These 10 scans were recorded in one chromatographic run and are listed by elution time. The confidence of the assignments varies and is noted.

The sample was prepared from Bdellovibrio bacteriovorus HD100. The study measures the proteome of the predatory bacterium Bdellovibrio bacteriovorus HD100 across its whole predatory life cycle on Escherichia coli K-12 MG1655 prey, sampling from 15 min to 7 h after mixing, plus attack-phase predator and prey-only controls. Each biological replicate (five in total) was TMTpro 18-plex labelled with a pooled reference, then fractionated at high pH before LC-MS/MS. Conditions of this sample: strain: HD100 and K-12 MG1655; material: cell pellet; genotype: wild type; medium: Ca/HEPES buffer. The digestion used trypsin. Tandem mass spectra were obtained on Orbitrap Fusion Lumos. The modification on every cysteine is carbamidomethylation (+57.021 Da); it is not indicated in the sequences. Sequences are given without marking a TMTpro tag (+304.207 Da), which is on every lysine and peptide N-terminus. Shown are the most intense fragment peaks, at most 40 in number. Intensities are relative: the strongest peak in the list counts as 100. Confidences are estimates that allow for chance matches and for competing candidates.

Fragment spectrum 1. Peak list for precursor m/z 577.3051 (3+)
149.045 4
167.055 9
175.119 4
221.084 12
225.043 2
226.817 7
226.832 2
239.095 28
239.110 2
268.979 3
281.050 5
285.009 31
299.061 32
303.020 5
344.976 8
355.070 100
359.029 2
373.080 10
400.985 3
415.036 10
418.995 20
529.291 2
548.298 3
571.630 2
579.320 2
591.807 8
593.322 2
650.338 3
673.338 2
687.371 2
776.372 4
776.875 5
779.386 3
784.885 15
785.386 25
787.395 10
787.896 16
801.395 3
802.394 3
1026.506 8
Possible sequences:
1. QDRPQQQNQQR (90%)
Mods: only the fixed ones | Bond coverage: 7 of 10 | Protein's organism: Bdellovibrio bacteriovorus | Residues whose order the peaks leave open: Q1-D2, P4-Q5
Ion assignments:
149.045 4 unknown
167.055 9 unknown
175.119 4 y1+
221.084 12 unknown
225.043 2 unknown
226.817 7 unknown
226.832 2 unknown
239.095 28 unknown
239.110 2 unknown
268.979 3 unknown
281.050 5 unknown
285.009 31 unknown
299.061 32 unknown
303.020 5 unknown
344.976 8 unknown
355.070 100 unknown
359.029 2 unknown
373.080 10 unknown
400.985 3 unknown
415.036 10 unknown
418.995 20 unknown
529.291 2 b6++
548.298 3 b2+
571.630 2 prec-NH3+++
579.320 2 unknown
591.807 8 y9++
593.322 2 b7++
650.338 3 b8++
673.338 2 y5+
687.371 2 b3-NH3+
776.372 4 unknown
776.875 5 unknown
779.386 3 unknown
784.885 15 unknown
785.386 25 unknown
787.395 10 unknown
787.896 16 unknown
801.395 3 y6+
802.394 3 unknown
1026.506 8 y8+

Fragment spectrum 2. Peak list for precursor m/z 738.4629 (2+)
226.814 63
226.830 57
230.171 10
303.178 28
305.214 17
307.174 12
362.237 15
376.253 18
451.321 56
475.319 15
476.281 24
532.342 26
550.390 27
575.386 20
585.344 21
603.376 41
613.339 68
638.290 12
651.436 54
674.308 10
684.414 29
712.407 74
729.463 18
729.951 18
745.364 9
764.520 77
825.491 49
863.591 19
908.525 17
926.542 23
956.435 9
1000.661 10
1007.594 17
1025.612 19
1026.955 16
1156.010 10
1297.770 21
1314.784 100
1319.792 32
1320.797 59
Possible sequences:
1. GNHVLTVK (99%)
Mods: only the fixed ones | Bond coverage: 7 of 7 | Protein's organism: Bdellovibrio bacteriovorus | Residues whose order the peaks leave open: none
Ion assignments:
226.814 63 unknown
226.830 57 unknown
230.171 10 unknown
303.178 28 unknown
305.214 17 cleaved tag
307.174 12 unknown
362.237 15 b1+
376.253 18 unknown
451.321 56 y1+
475.319 15 unknown
476.281 24 b2+
532.342 26 unknown
550.390 27 y2+
575.386 20 unknown
585.344 21 a3+
603.376 41 unknown
613.339 68 b3+
638.290 12 unknown
651.436 54 y3+
674.308 10 unknown
684.414 29 a4+
712.407 74 b4+
729.463 18 prec-H2O++
729.951 18 prec-NH3++
745.364 9 unknown
764.520 77 y4+
825.491 49 b5+
863.591 19 y5+
908.525 17 b6-H2O+
926.542 23 b6+
956.435 9 unknown
1000.661 10 y6+
1007.594 17 b7-H2O+
1025.612 19 b7+
1026.955 16 unknown
1156.010 10 unknown
1297.770 21 unknown
1314.784 100 unknown
1319.792 32 unknown
1320.797 59 unknown

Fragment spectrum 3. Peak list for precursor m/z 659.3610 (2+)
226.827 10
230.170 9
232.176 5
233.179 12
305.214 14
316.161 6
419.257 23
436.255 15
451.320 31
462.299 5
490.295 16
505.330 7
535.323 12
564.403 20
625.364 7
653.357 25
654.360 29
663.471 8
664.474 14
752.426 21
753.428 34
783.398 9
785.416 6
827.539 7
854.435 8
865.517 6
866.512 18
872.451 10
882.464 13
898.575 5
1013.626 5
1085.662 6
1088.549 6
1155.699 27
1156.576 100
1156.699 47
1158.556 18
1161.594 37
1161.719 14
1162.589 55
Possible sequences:
1. MVYSSLGTR (90%)
Mods: only the fixed ones | Bond coverage: 4 of 8 | Protein's organism: Bdellovibrio bacteriovorus | Residues whose order the peaks leave open: Y3-S4, L6-R9
Ion assignments:
226.827 10 unknown
230.170 9 unknown
232.176 5 unknown
233.179 12 unknown
305.214 14 cleaved tag
316.161 6 y3-NH3+
419.257 23 unknown
436.255 15 b1+
451.320 31 unknown
462.299 5 unknown
490.295 16 unknown
505.330 7 unknown
535.323 12 b2+
564.403 20 unknown
625.364 7 unknown
653.357 25 unknown
654.360 29 unknown
663.471 8 unknown
664.474 14 unknown
752.426 21 unknown
753.428 34 unknown
783.398 9 y7+
785.416 6 b4+
827.539 7 unknown
854.435 8 b5-H2O+
865.517 6 unknown
866.512 18 unknown
872.451 10 b5+
882.464 13 y8+
898.575 5 unknown
1013.626 5 unknown
1085.662 6 unknown
1088.549 6 unknown
1155.699 27 unknown
1156.576 100 unknown
1156.699 47 unknown
1158.556 18 unknown
1161.594 37 unknown
1161.719 14 unknown
1162.589 55 unknown

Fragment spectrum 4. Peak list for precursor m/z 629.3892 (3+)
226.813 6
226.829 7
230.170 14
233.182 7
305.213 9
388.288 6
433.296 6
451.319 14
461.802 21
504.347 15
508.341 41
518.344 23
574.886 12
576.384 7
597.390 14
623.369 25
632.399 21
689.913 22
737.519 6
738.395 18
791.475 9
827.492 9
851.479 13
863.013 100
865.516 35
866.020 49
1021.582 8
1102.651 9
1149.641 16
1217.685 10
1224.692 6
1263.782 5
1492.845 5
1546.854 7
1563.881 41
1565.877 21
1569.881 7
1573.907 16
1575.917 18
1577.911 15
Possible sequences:
1. KGAGLLDDGK (99%)
Mods: only the fixed ones | Bond coverage: 8 of 9 | Protein's organism: Bdellovibrio bacteriovorus | Residues whose order the peaks leave open: G2-A3
Ion assignments:
226.813 6 unknown
226.829 7 unknown
230.170 14 unknown
233.182 7 unknown
305.213 9 cleaved tag
388.288 6 unknown
433.296 6 unknown
451.319 14 y1+
461.802 21 b4++
504.347 15 unknown
508.341 41 y2+
518.344 23 b5++
574.886 12 b6++
576.384 7 unknown
597.390 14 unknown
623.369 25 y3+
632.399 21 b7++
689.913 22 b8++
737.519 6 b1+
738.395 18 y4+
791.475 9 unknown
827.492 9 unknown
851.479 13 y5+
863.013 100 unknown
865.516 35 unknown
866.020 49 unknown
1021.582 8 y7+
1102.651 9 unknown
1149.641 16 y9+
1217.685 10 unknown
1224.692 6 unknown
1263.782 5 b7+
1492.845 5 unknown
1546.854 7 unknown
1563.881 41 unknown
1565.877 21 unknown
1569.881 7 unknown
1573.907 16 unknown
1575.917 18 unknown
1577.911 15 unknown

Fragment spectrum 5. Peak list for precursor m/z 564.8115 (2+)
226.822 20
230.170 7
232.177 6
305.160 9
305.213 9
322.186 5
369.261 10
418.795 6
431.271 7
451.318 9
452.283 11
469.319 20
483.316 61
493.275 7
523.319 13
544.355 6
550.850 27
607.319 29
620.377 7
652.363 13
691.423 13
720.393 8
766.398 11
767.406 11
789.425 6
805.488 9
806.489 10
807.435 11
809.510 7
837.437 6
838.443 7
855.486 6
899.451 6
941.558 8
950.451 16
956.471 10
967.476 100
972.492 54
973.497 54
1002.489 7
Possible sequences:
1. GMNLSFR (90%)
Mods: only the fixed ones | Bond coverage: 4 of 6 | Protein's organism: Bdellovibrio bacteriovorus | Residues whose order the peaks leave open: G1-M2, F6-R7
Ion assignments:
226.822 20 unknown
230.170 7 unknown
232.177 6 unknown
305.160 9 y2-NH3+
305.213 9 cleaved tag
322.186 5 y2+
369.261 10 unknown
418.795 6 unknown
431.271 7 unknown
451.318 9 unknown
452.283 11 unknown
469.319 20 unknown
483.316 61 unknown
493.275 7 b2+
523.319 13 unknown
544.355 6 unknown
550.850 27 unknown
607.319 29 b3+
620.377 7 unknown
652.363 13 unknown
691.423 13 unknown
720.393 8 b4+
766.398 11 unknown
767.406 11 unknown
789.425 6 b5-H2O+
805.488 9 unknown
806.489 10 unknown
807.435 11 b5+
809.510 7 unknown
837.437 6 unknown
838.443 7 unknown
855.486 6 unknown
899.451 6 unknown
941.558 8 unknown
950.451 16 unknown
956.471 10 unknown
967.476 100 unknown
972.492 54 unknown
973.497 54 unknown
1002.489 7 unknown

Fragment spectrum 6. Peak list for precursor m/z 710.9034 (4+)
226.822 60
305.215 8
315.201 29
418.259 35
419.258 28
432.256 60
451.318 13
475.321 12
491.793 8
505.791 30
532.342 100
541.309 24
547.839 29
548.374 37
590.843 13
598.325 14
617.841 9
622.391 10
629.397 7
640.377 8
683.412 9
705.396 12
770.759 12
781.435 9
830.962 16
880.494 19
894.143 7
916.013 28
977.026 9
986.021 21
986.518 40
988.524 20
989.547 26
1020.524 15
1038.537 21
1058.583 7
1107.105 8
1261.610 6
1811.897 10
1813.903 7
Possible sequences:
1. NLPPHFAVVVLDRDENTAPK (99%)
Mods: only the fixed ones | Bond coverage: 11 of 19 | Protein's organism: Bdellovibrio bacteriovorus | Residues whose order the peaks leave open: P4-H5, V10-D12, R13-A18
Ion assignments:
226.822 60 unknown
305.215 8 cleaved tag
315.201 29 unknown
418.259 35 unknown
419.258 28 b1+
432.256 60 b5++
451.318 13 y1+
475.321 12 unknown
491.793 8 unknown
505.791 30 b6++
532.342 100 b2+
541.309 24 b7++
547.839 29 unknown
548.374 37 y2+
590.843 13 b8++
598.325 14 unknown
617.841 9 y8++
622.391 10 unknown
629.397 7 b3+
640.377 8 b9++
683.412 9 unknown
705.396 12 unknown
770.759 12 unknown
781.435 9 y11++
830.962 16 y12++
880.494 19 y13++
894.143 7 unknown
916.013 28 y14++
977.026 9 unknown
986.021 21 unknown
986.518 40 unknown
988.524 20 unknown
989.547 26 y15++
1020.524 15 unknown
1038.537 21 unknown
1058.583 7 unknown
1107.105 8 unknown
1261.610 6 unknown
1811.897 10 unknown
1813.903 7 unknown

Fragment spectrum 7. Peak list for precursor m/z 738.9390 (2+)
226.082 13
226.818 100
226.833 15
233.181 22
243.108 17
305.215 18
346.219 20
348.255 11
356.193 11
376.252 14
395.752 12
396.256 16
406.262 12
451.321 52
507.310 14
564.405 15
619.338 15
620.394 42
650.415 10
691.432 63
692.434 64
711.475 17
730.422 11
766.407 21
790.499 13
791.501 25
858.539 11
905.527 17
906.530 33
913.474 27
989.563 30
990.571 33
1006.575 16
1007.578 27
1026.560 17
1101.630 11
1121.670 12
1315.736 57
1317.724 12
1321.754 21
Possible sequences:
1. ANEFFIK (90%)
2. ANEFFLK (5%)
Mods: only the fixed ones | Bond coverage: 5 of 6 | Protein's organism: Bdellovibrio bacteriovorus | Residues whose order the peaks leave open: N2-E3
Ion assignments (top candidate):
226.082 13 unknown
226.818 100 unknown
226.833 15 unknown
233.181 22 unknown
243.108 17 unknown
305.215 18 cleaved tag
346.219 20 unknown
348.255 11 a1+
356.193 11 unknown
376.252 14 b1+
395.752 12 unknown
396.256 16 unknown
406.262 12 unknown
451.321 52 y1+
507.310 14 unknown
564.405 15 y2+
619.338 15 b3+
620.394 42 unknown
650.415 10 unknown
691.432 63 unknown
692.434 64 unknown
711.475 17 y3+
730.422 11 prec-NH3++
766.407 21 b4+
790.499 13 unknown
791.501 25 unknown
858.539 11 y4+
905.527 17 unknown
906.530 33 unknown
913.474 27 b5+
989.563 30 unknown
990.571 33 unknown
1006.575 16 unknown
1007.578 27 unknown
1026.560 17 b6+
1101.630 11 y6+
1121.670 12 unknown
1315.736 57 unknown
1317.724 12 unknown
1321.754 21 unknown

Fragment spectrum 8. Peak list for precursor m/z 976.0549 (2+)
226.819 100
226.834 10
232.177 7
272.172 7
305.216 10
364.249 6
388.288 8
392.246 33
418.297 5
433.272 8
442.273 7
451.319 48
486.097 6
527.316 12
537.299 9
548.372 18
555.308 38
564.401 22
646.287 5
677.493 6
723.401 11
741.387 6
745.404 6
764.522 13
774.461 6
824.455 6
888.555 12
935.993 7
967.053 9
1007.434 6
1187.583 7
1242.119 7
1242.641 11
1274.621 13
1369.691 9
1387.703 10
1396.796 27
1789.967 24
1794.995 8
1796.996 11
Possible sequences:
1. SYPATSFESILK (99%)
Mods: only the fixed ones | Bond coverage: 8 of 11 | Protein's organism: Bdellovibrio bacteriovorus | Residues whose order the peaks leave open: P3-A4, S6-E8
Ion assignments:
226.819 100 unknown
226.834 10 unknown
232.177 7 unknown
272.172 7 unknown
305.216 10 cleaved tag
364.249 6 a1+
388.288 8 unknown
392.246 33 b1+
418.297 5 unknown
433.272 8 unknown
442.273 7 unknown
451.319 48 y1+
486.097 6 unknown
527.316 12 a2+
537.299 9 b2-H2O+
548.372 18 unknown
555.308 38 b2+
564.401 22 y2+
646.287 5 unknown
677.493 6 y3+
723.401 11 b4+
741.387 6 unknown
745.404 6 unknown
764.522 13 y4+
774.461 6 unknown
824.455 6 b5+
888.555 12 unknown
935.993 7 unknown
967.053 9 prec-H2O++
1007.434 6 unknown
1187.583 7 b8+
1242.119 7 unknown
1242.641 11 unknown
1274.621 13 b9+
1369.691 9 b10-H2O+
1387.703 10 b10+
1396.796 27 y10+
1789.967 24 unknown
1794.995 8 unknown
1796.996 11 unknown

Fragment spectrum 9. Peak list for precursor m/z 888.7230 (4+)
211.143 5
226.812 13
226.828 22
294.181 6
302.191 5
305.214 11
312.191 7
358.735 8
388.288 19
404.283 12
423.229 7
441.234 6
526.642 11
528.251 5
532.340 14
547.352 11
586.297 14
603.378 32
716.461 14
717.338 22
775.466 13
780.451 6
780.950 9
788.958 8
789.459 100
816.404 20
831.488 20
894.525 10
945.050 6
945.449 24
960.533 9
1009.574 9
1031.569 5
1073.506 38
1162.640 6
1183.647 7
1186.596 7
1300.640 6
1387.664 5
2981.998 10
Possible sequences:
1. VQALDEANKPLTEFSNIQEVMYTFR (99%)
Mods: only the fixed ones | Bond coverage: 20 of 24 | Protein's organism: Bdellovibrio bacteriovorus | Residues whose order the peaks leave open: N8-K9, P10-L11, T23-R25
Ion assignments:
211.143 5 internal PL
226.812 13 unknown
226.828 22 unknown
294.181 6 internal PLT-H2O
302.191 5 unknown
305.214 11 cleaved tag
312.191 7 internal PLT
358.735 8 unknown
388.288 19 unknown
404.283 12 b1+
423.229 7 y3+
441.234 6 internal PLTE
526.642 11 unknown
528.251 5 y8-H2O++
532.340 14 b2+
547.352 11 internal NK
586.297 14 y4+
603.378 32 b3+
716.461 14 b4+
717.338 22 y5+
775.466 13 unknown
780.451 6 b9-H2O++
780.950 9 b9-NH3++
788.958 8 unknown
789.459 100 b9++
816.404 20 y6+
831.488 20 b5+
894.525 10 b11++
945.050 6 b12++
945.449 24 y7+
960.533 9 b6+
1009.574 9 b13++
1031.569 5 b7+
1073.506 38 y8+
1162.640 6 unknown
1183.647 7 b16++
1186.596 7 y9+
1300.640 6 y10+
1387.664 5 y11+
2981.998 10 unknown

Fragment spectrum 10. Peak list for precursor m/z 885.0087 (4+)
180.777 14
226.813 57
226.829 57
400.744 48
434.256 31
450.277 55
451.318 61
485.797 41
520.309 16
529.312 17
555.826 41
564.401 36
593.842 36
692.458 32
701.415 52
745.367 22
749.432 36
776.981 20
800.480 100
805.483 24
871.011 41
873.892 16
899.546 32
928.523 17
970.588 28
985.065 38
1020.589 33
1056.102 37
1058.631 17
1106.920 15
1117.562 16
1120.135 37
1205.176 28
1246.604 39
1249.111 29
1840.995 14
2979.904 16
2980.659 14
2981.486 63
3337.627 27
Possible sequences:
1. EPLGVVASAGIQAAIDMGGKEEIQLK (70%)
2. EPLGVVASAGIQAALDMGGKEEIQLK (25%)
Ion assignments (top candidate):
180.777 14 unknown
226.813 57 unknown
226.829 57 unknown
400.744 48 unknown
434.256 31 b1+
450.277 55 unknown
451.318 61 y1+
485.797 41 unknown
520.309 16 unknown
529.312 17 unknown
555.826 41 unknown
564.401 36 y2+
593.842 36 unknown
692.458 32 y3+
701.415 52 b4+
745.367 22 unknown
749.432 36 unknown
776.981 20 y8++
800.480 100 b5+
805.483 24 y9++
871.011 41 y10++
873.892 16 unknown
899.546 32 b6+
928.523 17 y11++
970.588 28 b7+
985.065 38 y12++
1020.589 33 y13++
1056.102 37 y14++
1058.631 17 unknown
1106.920 15 unknown
1117.562 16 unknown
1120.135 37 y15++
1205.176 28 y17++
1246.604 39 unknown
1249.111 29 unknown
1840.995 14 unknown
2979.904 16 unknown
2980.659 14 unknown
2981.486 63 unknown
3337.627 27 unknown